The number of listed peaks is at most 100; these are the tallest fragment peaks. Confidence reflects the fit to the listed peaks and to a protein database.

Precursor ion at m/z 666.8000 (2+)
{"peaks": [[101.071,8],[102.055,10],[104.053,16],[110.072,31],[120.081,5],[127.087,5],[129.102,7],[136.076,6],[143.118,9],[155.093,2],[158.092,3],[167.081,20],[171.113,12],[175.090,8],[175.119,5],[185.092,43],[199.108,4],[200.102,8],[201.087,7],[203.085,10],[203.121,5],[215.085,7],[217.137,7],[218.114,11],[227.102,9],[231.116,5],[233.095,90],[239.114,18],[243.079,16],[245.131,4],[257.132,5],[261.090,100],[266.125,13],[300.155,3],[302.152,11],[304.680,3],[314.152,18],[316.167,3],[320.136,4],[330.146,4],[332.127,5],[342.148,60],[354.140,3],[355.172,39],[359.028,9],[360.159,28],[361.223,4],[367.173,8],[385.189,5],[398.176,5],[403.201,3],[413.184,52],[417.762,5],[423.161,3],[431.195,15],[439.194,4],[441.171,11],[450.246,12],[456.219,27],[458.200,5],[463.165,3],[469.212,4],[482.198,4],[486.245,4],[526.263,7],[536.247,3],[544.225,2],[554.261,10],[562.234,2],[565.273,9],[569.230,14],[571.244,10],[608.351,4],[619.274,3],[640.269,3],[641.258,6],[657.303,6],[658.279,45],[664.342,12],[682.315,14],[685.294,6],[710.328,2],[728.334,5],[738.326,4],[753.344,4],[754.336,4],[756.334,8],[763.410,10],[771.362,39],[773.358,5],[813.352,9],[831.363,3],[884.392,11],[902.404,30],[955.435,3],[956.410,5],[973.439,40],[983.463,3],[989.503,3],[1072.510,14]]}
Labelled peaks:
ion	m/z
immonium Q	101.071
a1	102.055
immonium M	104.053
immonium H	110.072
internal VA-28	143.118
internal VA	171.113
internal AM-28	175.090
y2-18	200.102
y2-17	201.087
internal AM	203.085
internal MV-28	203.121
internal ML-28	217.137
y2	218.114
internal MV	231.116
a2	233.095
internal TH	239.114
b2-18	243.079
internal ML	245.131
b2	261.090
internal HQ	266.125
internal MVA	302.152
internal AML	316.167
b3-18	342.148
internal DTH	354.140
y3	355.172
b3	360.159
internal THQ	367.173
a4	403.201
b4-18	413.184
b4	431.195
y4-17	439.194
internal SDTH	441.171
y4	456.219
internal DTHQ	482.198
b5-18	544.225
b5	562.234
y5	571.244
y6-18	640.269
y6-17	641.258
b6-18	657.303
y6	658.279
y7-18	753.344
y7-17	754.336
y7	771.362
y8-18	884.392
y8	902.404
y9-18	955.435
y9-17	956.410
y9	973.439
y10	1072.510
Likeliest peptide: EMVAMLSDTHQA, almost certain, 99%
Mods: none | Chemical formula: C54H89N15O20S2 | Monoisotopic mass: 1331.5850 Da | Backbone bonds with an ion: 9 of 11 | Precursor neutral mass: 1331.585 Da | Residues the ladder does not order: E1-M2, Q11-A12

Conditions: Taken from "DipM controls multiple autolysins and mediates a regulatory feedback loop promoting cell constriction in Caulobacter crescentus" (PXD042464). The sample was sourced from Caulobacter vibrioides. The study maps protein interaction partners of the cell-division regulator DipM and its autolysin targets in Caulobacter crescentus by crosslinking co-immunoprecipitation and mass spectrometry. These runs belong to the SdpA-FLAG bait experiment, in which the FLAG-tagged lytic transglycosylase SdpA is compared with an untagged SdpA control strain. Conditions of this sample: strain: NA1000 derivative; material: cells; extract: anti-FLAG co-immunoprecipitation after formaldehyde crosslinking. Proteins were proteolysed with trypsin. Instrument and fragmentation method: Q Exactive Plus, HCD.